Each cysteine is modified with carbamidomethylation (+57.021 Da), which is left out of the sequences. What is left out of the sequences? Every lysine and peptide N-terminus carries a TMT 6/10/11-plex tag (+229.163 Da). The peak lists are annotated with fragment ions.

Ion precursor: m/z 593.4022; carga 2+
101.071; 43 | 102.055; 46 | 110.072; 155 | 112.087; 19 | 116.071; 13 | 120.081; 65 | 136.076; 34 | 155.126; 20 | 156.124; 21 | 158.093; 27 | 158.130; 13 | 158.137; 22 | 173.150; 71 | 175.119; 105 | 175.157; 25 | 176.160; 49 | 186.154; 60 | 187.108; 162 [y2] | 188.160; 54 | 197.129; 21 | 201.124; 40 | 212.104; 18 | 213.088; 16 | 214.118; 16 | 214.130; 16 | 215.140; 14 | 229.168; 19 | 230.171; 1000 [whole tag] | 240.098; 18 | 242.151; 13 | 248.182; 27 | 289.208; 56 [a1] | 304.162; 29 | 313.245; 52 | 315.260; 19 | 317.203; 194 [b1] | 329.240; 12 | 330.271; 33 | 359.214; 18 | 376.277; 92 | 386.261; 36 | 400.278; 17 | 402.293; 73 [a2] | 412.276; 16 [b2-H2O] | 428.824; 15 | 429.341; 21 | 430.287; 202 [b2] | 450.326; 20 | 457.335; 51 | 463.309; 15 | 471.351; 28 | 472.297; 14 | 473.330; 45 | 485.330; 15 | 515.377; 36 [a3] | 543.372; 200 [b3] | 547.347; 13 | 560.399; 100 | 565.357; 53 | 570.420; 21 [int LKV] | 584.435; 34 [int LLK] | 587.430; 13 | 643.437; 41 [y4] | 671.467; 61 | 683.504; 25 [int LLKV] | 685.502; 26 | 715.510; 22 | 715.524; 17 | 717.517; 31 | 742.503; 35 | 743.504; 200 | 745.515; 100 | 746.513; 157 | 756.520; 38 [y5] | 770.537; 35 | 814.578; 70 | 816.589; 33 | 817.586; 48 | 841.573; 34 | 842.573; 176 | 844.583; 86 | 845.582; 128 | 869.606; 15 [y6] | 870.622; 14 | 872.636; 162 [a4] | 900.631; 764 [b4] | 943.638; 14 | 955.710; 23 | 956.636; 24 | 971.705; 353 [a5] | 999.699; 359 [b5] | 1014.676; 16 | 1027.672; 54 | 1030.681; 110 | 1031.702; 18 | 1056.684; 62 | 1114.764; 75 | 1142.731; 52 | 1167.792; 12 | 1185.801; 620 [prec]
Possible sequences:
#1 SLLKVPA	likely
Measured neutral mass: 1184.790 Da

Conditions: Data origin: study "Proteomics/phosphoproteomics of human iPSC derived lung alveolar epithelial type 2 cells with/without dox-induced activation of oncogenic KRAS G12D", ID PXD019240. In terms of species, the sample is from Homo sapiens. Enzymatic digestion was performed using trypsin. The measurements were made on Q Exactive HF-X. These are deconvoluted peaks, so an ion of higher charge, the precursor included, can appear at its 1+ m/z.